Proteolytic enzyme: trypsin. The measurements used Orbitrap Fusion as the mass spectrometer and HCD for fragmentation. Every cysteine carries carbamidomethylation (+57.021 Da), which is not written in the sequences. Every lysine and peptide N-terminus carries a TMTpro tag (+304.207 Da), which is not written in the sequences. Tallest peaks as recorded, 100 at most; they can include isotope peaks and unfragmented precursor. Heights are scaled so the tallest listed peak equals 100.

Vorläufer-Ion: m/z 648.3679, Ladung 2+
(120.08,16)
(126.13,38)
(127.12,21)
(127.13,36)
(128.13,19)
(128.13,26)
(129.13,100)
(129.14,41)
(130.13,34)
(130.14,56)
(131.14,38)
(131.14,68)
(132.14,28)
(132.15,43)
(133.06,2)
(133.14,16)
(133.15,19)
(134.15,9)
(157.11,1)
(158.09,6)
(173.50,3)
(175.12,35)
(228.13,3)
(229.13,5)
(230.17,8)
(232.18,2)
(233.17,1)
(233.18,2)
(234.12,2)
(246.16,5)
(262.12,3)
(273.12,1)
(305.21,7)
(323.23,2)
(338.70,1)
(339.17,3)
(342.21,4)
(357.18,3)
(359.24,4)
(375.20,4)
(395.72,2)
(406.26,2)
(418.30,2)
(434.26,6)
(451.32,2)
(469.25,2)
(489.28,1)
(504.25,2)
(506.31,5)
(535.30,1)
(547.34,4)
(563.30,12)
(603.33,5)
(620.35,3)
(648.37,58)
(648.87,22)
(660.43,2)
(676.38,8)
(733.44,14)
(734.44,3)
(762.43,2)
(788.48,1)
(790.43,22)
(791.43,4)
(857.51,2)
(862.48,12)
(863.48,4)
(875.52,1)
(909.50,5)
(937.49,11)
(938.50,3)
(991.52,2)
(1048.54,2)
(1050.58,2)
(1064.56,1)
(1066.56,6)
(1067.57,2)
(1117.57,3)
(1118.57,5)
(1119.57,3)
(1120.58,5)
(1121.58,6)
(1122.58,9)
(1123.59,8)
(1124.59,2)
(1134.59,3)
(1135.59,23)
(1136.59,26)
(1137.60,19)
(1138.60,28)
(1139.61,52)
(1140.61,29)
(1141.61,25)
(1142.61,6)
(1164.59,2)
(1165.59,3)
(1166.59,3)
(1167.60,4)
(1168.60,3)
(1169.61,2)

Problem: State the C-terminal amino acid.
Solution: That is arginine (R).

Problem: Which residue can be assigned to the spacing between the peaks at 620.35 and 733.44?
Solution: Taking the difference yields 113.09, in agreement with leucine or isoleucine (L/I), residue mass 113.08.

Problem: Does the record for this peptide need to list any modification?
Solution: Negative.

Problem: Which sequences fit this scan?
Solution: EELNFLAR (prob. 99%)

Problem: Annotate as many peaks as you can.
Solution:
ion	m/z
immonium F	120.08
reporter ion	126.13
reporter ion	127.12
reporter ion	127.13
reporter ion	128.13
reporter ion	128.13
reporter ion	129.13
reporter ion	129.14
reporter ion	130.13
reporter ion	130.14
reporter ion	131.14
reporter ion	131.14
reporter ion	132.14
reporter ion	132.15
reporter ion	133.14
reporter ion	133.15
reporter ion	134.15
y1-H2O	157.11
y1-NH3	158.09
y1	175.12
y2-NH3	229.13
y2	246.16
cleaved tag	305.21
int ELN-H2O	339.17
y3-NH3	342.21
int ELN	357.18
y3	359.24
int LNF	375.20
a1	406.26
b1	434.26
y4-NH3	489.28
int ELNF	504.25
y4	506.31
a2	535.30
b2	563.30
y5-NH3	603.33
y5	620.35
p++	648.37
p++ isotope	648.87
b3	676.38
y6	733.44
y6 isotope	734.44
a4	762.43
b4	790.43
b4 isotope	791.43
y7	862.48
y7 isotope	863.48
a5	909.50
b5	937.49
b5 isotope	938.50
b6	1050.58

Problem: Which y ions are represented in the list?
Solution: y1, y2, y3, y4, y5, y6 and y7.

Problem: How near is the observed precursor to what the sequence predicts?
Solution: The computed m/z is 648.3676; the error is therefore +0.5 ppm.

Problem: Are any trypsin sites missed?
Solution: None.

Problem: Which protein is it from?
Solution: Protein OSCP1 (Oscp1, Q4QQS3), residues 284 to 291.